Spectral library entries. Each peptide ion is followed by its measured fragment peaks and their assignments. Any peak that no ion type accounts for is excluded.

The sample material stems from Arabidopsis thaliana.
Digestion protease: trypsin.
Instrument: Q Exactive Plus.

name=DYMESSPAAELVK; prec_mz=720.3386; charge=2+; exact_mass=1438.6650
m/z	abundance	Annotation
102.056	4	E immonium
104.053	30	M immonium
129.102	10	y1-H2O
130.086	5	y1-NH3
136.076	22	Y immonium
147.113	12	y1
240.135	5	internal-PAA
246.181	6	y2
251.102	100	a2
261.090	32	b2-H2O
267.116	4	internal-YM-CO
279.097	86	b2
295.111	3	internal-YM
348.121	6	internal-MES
359.265	8	y3
364.220	3	y7 2+
369.176	10	internal-PAAE
410.137	16	b3
482.259	9	internal-PAAEL
488.307	8	y4
539.180	4	b4
559.344	6	y5
581.332	6	internal-PAAELV
630.381	4	y6
727.434	46	y7
814.467	24	y8
883.479	3	y9-H2O
901.498	59	y9
1012.535	7	y10-H2O
1030.541	41	y10
1161.579	19	y11
Assignment confidence: 99%

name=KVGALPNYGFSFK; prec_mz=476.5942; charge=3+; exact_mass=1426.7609
m/z	abundance	Annotation
120.081	74	F immonium
129.102	55	y1-H2O
130.086	20	y1-NH3
136.076	100	Y immonium
147.113	33	y1
200.176	5	a2
205.098	5	internal-GF
207.113	11	internal-FS-CO
212.103	31	internal-PN
228.134	10	internal-VGA
235.107	7	internal-FS
242.149	6	internal-GAL
274.119	4	internal-GFS-H2O
292.130	5	internal-GFS
294.180	20	y2
328.234	7	a4
341.218	7	internal-VGAL
356.229	30	b4
381.214	30	y3
441.318	29	a5
451.301	7	b5-H2O
469.313	69	b5
471.718	12	y8-NH3 2+
528.281	18	y4
585.302	55	y5
663.377	6	b7-NH3
680.408	21	b7
748.370	26	y6
883.463	5	b9-NH3
942.429	13	y8-NH3
Assignment confidence: 99%

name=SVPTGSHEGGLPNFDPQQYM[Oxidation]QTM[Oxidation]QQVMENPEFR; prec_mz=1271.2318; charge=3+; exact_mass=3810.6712
m/z	abundance	Annotation
322.187	23	y2
354.177	15	internal-PQQ
474.201	13	internal-PNFD
548.284	100	y4
645.305	8	y5-NH3
662.327	70	y5
791.373	44	y6
795.356	10	b8
922.412	64	y7
1021.481	35	y8
1022.491	97	b11
1149.539	29	y9
1277.599	23	y10
1380.661	14	b14
1495.684	77	b15
1720.796	18	b17
Assignment confidence: 99%